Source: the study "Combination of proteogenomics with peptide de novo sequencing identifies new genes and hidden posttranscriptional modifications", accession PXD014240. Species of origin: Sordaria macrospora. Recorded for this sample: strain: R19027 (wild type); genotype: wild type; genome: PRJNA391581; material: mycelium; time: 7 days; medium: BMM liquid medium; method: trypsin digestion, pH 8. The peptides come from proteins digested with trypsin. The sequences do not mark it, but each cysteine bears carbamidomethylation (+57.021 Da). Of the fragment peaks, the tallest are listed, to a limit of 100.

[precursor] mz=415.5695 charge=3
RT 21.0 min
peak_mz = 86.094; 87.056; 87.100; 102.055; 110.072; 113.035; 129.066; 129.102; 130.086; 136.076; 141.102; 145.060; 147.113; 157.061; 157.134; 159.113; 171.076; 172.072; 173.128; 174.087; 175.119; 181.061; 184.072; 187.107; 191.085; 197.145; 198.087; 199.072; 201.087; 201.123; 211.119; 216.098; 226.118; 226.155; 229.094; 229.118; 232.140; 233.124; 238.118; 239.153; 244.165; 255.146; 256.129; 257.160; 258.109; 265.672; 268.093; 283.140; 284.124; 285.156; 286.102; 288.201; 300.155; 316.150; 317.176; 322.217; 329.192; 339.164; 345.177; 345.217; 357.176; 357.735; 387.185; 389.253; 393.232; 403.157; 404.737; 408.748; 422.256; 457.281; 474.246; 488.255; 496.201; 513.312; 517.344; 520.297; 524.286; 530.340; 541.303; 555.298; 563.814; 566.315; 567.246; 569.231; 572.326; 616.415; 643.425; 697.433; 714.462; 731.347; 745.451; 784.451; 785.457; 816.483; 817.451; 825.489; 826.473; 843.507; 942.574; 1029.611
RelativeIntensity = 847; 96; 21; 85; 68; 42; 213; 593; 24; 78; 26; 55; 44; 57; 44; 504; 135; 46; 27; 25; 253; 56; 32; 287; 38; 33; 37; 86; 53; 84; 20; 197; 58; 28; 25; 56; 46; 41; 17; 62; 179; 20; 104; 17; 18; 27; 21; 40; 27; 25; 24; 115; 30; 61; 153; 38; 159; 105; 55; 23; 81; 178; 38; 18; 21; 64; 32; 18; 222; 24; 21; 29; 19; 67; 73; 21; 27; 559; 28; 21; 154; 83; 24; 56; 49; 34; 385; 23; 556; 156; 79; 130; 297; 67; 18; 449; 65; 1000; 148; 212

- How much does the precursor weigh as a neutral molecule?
  By the relation M = (m/z − 1.00728) × 3, M is 1243.687 Da.

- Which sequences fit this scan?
  TNSVEAINKLR
Confidence: 99%

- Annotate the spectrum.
  843.507 [y7]; 86.094 [imm(L/I)]; 530.340 [y4]; 714.462 [y6]; 159.113 [SV-28 internal]; 825.489 [y7-18]; 643.425 [y5]; 187.107 [SV internal]; 175.119 [y1]; 422.256 [y7(2+)]; 1029.611 [y9]; 216.098 [b2]; 357.735 [y6(2+)]; 563.814 [y10-17(2+)]; 942.574 [y8]; 288.201 [y2]; 87.056 [imm(N)]; 199.072 [b2-17]; 102.055 [imm(E)]; 201.123 [VE-28 internal]; 513.312 [y4-17]; 826.473 [y7-17]; 316.150 [SVE internal]; 229.118 [VE internal]; 201.087 [EA internal]; 572.326 [y10(2+)]; 322.217 [y5(2+)]; 387.185 [SVEA internal]; 198.087 [b2-18]; 300.155 [VEA internal]; 265.672 [y4(2+)]; 286.102 [b3-17]; 697.433 [y6-17]; 257.160 [y4-17(2+)]

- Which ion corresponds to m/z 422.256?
  mz=422.256; ion=y7(2+); description=the last 7 residues (EAINKLR), charge 2+

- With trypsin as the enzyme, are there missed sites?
  1, on the C-terminal side of K9.

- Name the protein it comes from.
  Pyruvate kinase (SMACR_04927, A0A8S8ZME6), residues 44 to 54.